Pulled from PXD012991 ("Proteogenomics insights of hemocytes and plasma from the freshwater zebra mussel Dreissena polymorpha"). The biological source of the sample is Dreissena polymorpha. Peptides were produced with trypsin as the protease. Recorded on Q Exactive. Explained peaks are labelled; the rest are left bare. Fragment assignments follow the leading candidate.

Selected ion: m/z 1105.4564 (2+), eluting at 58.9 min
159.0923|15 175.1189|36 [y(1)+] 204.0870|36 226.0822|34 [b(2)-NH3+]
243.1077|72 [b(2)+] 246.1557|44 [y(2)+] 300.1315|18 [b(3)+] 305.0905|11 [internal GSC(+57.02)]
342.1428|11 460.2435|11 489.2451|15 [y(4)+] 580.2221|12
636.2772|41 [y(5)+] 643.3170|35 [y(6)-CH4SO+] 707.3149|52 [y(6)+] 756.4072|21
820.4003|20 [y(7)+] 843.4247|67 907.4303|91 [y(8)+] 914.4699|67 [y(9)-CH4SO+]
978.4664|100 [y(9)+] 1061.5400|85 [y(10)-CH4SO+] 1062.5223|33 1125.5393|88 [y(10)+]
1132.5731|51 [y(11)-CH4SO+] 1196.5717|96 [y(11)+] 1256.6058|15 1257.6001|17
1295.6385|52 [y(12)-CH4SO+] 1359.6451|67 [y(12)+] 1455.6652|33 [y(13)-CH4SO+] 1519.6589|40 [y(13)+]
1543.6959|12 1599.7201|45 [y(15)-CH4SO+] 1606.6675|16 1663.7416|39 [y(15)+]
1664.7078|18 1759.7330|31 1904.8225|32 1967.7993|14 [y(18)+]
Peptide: NQGSC(+57.02)GSC(+57.02)YAFASLAM(+15.99)NEAR [confident]
Modifications: carbamidomethylation on C5, carbamidomethylation on C8 and oxidation on M16 | Calculated mass: 2208.8987 Da | Error: -0.2 ppm | Intensity explained: 78% | Backbone bonds with an ion: 15 of 19 | Protein match: Dipeptidyl peptidase 1 (DPMN_120443, A0A9D4JS42) | Residues: 253-272 | Protein's organism: Dreissena polymorpha | Measured neutral mass: 2208.898 Da